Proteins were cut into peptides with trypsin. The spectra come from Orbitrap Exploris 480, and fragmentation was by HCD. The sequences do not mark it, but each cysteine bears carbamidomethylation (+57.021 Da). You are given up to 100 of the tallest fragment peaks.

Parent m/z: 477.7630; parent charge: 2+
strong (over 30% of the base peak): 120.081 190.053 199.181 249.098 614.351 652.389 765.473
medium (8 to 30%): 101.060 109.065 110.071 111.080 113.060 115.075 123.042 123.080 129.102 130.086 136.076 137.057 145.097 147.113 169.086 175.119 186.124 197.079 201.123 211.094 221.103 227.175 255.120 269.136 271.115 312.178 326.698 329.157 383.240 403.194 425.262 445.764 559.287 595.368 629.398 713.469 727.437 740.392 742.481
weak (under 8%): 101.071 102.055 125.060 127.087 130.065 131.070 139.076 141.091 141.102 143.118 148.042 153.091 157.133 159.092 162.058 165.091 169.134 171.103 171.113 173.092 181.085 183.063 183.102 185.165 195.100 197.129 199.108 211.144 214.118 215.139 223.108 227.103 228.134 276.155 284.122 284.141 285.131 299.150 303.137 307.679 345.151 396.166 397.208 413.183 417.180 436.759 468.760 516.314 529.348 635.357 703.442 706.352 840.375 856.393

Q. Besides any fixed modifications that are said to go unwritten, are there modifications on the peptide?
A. Yes, as follows: acetylation on the N-terminus and oxidation on M1.

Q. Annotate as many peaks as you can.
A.
m/z 110.071: imm H
m/z 162.058: a1
m/z 175.119: y1
m/z 190.053: b1
m/z 303.137: b2
m/z 326.698: y5++
m/z 383.240: y6++
m/z 417.180: b3
m/z 445.764: prec-CH4SO++
m/z 468.760: prec-H2O++
m/z 635.357: y5-NH3
m/z 652.389: y5
m/z 765.473: y6

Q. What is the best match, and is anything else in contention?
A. [Acetyl]-M[Oxidation]INHILR [fairly high]

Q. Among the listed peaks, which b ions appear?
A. b1, b2 and b3.

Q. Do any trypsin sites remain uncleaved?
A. Zero missed sites.

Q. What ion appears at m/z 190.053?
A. m/z 190.053: b1, the first residue (M), charge 1+.

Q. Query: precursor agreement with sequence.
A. A theoretical m/z of 477.7631 puts the error at -0.2 ppm.